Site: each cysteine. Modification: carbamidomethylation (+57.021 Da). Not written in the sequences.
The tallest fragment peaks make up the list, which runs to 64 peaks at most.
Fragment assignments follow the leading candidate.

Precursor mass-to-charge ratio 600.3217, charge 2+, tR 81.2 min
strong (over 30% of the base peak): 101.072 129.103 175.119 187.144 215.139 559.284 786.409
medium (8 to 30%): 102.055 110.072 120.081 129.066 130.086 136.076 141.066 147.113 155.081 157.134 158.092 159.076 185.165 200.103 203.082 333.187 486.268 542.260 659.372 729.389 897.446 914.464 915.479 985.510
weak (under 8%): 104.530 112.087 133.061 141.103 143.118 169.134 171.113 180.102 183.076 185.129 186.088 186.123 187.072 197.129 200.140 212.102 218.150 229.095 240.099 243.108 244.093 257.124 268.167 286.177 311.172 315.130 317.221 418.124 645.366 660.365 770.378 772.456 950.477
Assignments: y1 175.119, y3 333.187, y5 559.284, y7 729.389, y8 786.409, y9 914.464, y10 985.510, b2 215.139, b3 286.177, y1-NH3 158.092, y5-NH3 542.260, y9-NH3 897.446, b2-H2O 197.129, b3-H2O 268.167, a2 187.144, int. GT-H2O 141.066, int. GL-CO 143.118, int. LA-CO 157.134, int. GT 159.076, int. GL 171.113, int. LA 185.129, int. QG 186.088, int. EG 187.072, int. AQ 200.103, int. QGG 243.108, int. AQG 257.124, immonium Q 101.072, immonium E 102.055, immonium R-NH3 112.087
Match: TLAQGGLPEGTR
Conf.: 0.99
Theoretical neutral mass: 1198.6306 Da
Error: -1.5 ppm
Cleavages seen: 7 of 11
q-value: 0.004
Protein match: D-glycero-beta-D-manno-heptose-1,7-bisphosphate 7-phosphatase (BB4091, Q7WG29)
Protein positions: 152-163
Neutral mass: 1198.629 Da

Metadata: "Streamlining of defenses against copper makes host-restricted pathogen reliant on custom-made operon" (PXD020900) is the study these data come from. Species: Bordetella bronchiseptica. Digestion of the proteins employed trypsin. The measurements were made on Q Exactive.